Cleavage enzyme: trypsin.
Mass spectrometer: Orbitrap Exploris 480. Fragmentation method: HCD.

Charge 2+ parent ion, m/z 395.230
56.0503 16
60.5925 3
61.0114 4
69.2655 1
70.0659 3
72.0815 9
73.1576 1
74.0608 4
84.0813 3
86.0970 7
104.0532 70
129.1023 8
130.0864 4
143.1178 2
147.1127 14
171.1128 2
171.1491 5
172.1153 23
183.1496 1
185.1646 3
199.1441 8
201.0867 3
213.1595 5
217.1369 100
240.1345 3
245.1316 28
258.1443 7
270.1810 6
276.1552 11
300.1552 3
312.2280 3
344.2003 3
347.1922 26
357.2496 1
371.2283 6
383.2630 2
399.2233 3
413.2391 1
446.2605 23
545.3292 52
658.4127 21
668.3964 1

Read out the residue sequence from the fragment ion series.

From precursor m/z 395.230 and charge 2+, the neutral mass comes to 788.445 Da.

With water plus a proton (19.018) as the starting point, the y ladder from the C-terminus reads:
y1 147.1127: +128.0949 = K
y2 276.1552: +129.0425 = E
y3 347.1922: +71.0370 = A
y4 446.2605: +99.0683 = V
y5 545.3292: +99.0687 = V
y6 658.4127: +113.0835 = L/I
The last y ion falls 131.04 short of MH+, which corresponds to M

b ladder, read from the N-terminal end, beginning with a proton (1.007):
b2 245.1316: +244.1243 = a gap consistent with F + P, or L/I + M
b3 344.2003: +99.0687 = V

The matching sequence is MLVVAEK, which has a calculated mass of 788.447 Da. The masses do not tell L from I, so that choice is not read from the ladders.

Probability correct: 0.99
Interpreted peaks:
imm(V) 72.0815
imm(K-NH3) 84.0813
imm(L/I) 86.0970
imm(M) 104.0532
y_1-H2O 129.1023
y_1-NH3 130.0864
int VA-CO 143.1178
y_1 147.1127
int VA 171.1128
int VV-CO 171.1491
int LV-CO 185.1646
int VV 199.1441
int AE 201.0867
int LV 213.1595
a_2 217.1369
b_2 245.1316
y_2-H2O 258.1443
int VVA 270.1810
y_2 276.1552
int VAE 300.1552
int LVV 312.2280
b_3 344.2003
y_3 347.1922
int LVVA 383.2630
int VVAE 399.2233
y_4 446.2605
y_5 545.3292
y_6 658.4127